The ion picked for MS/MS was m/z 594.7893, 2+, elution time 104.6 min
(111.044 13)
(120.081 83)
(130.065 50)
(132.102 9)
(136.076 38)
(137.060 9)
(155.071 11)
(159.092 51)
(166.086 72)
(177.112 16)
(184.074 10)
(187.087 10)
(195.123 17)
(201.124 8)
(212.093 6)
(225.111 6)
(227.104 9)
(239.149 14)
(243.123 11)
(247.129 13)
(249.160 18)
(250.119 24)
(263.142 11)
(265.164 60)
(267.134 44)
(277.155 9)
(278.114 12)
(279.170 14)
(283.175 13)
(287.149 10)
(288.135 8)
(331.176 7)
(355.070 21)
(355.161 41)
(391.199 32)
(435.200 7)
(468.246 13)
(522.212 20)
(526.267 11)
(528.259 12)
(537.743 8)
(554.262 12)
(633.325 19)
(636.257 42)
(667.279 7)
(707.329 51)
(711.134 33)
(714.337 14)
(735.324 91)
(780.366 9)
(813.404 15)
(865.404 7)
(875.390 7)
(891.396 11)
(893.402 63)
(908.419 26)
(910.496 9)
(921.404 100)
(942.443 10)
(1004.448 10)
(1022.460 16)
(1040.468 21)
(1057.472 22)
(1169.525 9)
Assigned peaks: y1+ at 132.102 | y2+ at 247.129 | b2+ at 278.114 | b3+ at 391.199 | b4+ at 528.259 | b5+ at 714.337 | b6+ at 813.404 | b7+ at 942.443 | b8+ at 1057.472 | y6-H2O+ at 780.366 | a2+ at 250.119 | imm. Y at 136.076 | imm. W at 159.092
Peptide: NYIHWVEDL
Posterior probability: 0.99
Backbone bonds with an ion: 7 of 8; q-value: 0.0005; Measured neutral mass: 1187.564 Da; Order not fixed by the main ion series: N1-Y2

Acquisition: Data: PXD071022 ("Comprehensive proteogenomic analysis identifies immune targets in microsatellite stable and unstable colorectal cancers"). The sample is from Homo sapiens. Recorded for this sample: material: primary tumor tissue (sigmoid colon); clinical group: colon adenocarcinoma; extract: HLA class I peptides (W6/32 immunoprecipitation). These are peptides measured without any protease digest. Recorded on Orbitrap Ascend.